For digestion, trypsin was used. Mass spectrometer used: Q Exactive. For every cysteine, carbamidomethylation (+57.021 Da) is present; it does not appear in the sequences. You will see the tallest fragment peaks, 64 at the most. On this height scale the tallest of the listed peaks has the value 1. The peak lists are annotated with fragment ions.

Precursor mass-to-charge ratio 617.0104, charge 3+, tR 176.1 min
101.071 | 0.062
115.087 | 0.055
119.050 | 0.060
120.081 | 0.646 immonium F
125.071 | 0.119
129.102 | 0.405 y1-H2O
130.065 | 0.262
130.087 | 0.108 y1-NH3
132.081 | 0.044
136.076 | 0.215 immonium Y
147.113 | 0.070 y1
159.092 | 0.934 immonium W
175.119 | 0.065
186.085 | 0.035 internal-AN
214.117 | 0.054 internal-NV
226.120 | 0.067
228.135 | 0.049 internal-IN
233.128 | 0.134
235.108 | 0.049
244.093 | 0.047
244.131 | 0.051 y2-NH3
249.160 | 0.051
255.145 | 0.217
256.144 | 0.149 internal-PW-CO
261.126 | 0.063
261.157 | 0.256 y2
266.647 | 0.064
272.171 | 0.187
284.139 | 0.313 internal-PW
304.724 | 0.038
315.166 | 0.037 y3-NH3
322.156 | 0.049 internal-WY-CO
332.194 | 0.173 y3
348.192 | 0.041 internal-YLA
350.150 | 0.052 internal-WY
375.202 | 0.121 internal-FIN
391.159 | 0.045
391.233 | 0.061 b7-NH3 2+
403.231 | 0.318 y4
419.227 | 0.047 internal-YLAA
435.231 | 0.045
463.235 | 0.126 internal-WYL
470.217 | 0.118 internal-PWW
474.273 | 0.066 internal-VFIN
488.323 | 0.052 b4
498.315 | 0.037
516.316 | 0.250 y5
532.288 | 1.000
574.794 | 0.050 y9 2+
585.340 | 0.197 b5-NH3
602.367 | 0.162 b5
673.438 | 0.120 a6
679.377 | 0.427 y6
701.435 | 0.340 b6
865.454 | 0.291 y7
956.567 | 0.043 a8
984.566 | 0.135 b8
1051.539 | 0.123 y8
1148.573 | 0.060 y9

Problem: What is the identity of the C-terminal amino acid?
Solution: K = lysine.

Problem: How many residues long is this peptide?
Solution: 15 residues in total.

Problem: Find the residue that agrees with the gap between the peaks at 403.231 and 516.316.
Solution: That is a gap of 113.085, so it matches leucine or isoleucine (L/I) (residue mass 113.084).

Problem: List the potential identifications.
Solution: KVFINVPWWYLAANK 99%

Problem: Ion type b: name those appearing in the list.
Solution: b4, b5, b6 and b8.